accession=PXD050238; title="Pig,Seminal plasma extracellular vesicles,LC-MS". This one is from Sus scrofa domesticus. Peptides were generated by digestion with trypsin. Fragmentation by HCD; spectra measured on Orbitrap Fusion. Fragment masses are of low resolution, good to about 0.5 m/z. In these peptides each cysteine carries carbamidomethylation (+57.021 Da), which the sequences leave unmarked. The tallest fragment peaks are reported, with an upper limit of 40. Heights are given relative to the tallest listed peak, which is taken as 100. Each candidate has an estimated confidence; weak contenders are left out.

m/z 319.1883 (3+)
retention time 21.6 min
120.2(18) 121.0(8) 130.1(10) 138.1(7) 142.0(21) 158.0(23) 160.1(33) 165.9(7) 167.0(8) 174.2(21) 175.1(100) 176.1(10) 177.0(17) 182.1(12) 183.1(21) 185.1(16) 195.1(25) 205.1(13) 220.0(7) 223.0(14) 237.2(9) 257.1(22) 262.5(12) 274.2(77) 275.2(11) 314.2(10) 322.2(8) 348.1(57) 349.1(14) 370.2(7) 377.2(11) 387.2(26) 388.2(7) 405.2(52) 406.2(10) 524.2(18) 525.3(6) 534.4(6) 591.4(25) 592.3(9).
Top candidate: QVHGFLVR
Probability: 0.98
Mods: none; Calculated monoisotopic mass: 954.5399 Da; Error: +3.3 ppm; Cleavages seen: 5 of 7; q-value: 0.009; Protein: Hexosyltransferase (B3GNT3, A0A8D0USZ1); Organism: Sus scrofa; Observed mass: 954.543 Da
Ions assigned:
120.2 F immonium
175.1 y1
183.1 b3++
257.1 y2-NH3
274.2 y2
348.1 b3-NH3
370.2 y3-NH3
387.2 y3
388.2 y3 iso1
534.4 y4
591.4 y5
592.3 y5 iso1